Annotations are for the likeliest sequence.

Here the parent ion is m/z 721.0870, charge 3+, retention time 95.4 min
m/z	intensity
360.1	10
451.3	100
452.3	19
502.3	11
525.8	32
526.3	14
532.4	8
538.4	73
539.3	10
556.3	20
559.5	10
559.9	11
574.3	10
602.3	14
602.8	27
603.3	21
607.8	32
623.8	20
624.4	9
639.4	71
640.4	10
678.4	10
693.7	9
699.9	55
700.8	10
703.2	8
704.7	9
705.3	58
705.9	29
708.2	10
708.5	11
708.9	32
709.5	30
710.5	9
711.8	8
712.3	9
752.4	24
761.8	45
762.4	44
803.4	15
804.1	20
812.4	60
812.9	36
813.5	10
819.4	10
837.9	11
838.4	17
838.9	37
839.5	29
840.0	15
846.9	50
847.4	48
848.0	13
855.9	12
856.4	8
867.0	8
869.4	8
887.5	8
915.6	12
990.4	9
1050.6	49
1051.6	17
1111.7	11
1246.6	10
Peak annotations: 451.3 -> y1, 452.3 -> y1 M+1, 525.8 -> b6++, 538.4 -> y2, 539.3 -> y2 M+1, 556.3 -> y7++, 574.3 -> b7++, 623.8 -> b8++, 639.4 -> y3, 640.4 -> y3 M+1, 705.3 -> b9++, 752.4 -> y4, 761.8 -> b10++, 812.4 -> b11++, 846.9 -> b12-H2O++, 869.4 -> b5-H2O, 887.5 -> b5, 915.6 -> y5, 1050.6 -> b6, 1051.6 -> b6 M+1, 1111.7 -> y7, 1246.6 -> b8
Interpretation: [TMTpro]-QLLNNYPVYITSK[TMTpro], probability 0.99
Precursor error: -2.2 ppm | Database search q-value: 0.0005 | Organism: Homo sapiens | Measured neutral mass: 2160.239 Da | Residues the ladder does not order: Q1-N5

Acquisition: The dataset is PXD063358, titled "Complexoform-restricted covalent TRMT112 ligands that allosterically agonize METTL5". Source organism: Homo sapiens. Digested with trypsin. Ions fragmented via CID. Fragment masses are of low resolution, good to about 0.5 m/z.